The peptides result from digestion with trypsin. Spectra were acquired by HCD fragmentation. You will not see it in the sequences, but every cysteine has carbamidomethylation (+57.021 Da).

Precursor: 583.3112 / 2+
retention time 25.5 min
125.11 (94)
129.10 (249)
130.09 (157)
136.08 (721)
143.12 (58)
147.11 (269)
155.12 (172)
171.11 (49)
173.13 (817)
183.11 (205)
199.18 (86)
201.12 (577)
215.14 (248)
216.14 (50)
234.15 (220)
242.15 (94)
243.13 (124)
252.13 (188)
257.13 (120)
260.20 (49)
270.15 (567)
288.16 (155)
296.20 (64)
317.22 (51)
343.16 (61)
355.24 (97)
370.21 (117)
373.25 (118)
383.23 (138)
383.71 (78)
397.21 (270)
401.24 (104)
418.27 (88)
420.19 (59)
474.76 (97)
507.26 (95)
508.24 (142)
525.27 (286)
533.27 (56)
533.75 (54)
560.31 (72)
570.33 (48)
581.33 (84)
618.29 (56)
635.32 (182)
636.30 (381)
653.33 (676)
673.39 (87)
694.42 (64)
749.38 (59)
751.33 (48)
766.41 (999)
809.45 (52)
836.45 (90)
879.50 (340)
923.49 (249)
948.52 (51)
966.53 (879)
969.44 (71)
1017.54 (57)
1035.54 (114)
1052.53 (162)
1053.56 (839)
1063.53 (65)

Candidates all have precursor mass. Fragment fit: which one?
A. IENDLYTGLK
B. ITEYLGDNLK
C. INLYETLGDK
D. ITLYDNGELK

A; IENDLYTGLK. Counting the matched b and y ions gives 10 for A, 4 for B, 2 for C and 5 for D.

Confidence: 99%
Peak assignments: y1-H2O 129.10; y1-NH3 130.09; Y immonium 136.08; y1 147.11; a2 215.14; b2 243.13; y2 260.20; y3 317.22; y4-NH3 401.24; y4 418.27; y5 581.33; y6 694.42; y7 809.45; y8 923.49; y9 1052.53
Likely co-fragmented peptide: LSSLIQQYSK (2+, m/z 583.83): b2 201.12; y2 234.15; b3 288.16; y3 397.21; y4 525.27; y5 653.33; y6 766.41; y7 879.50; y8 966.53; y9 1053.56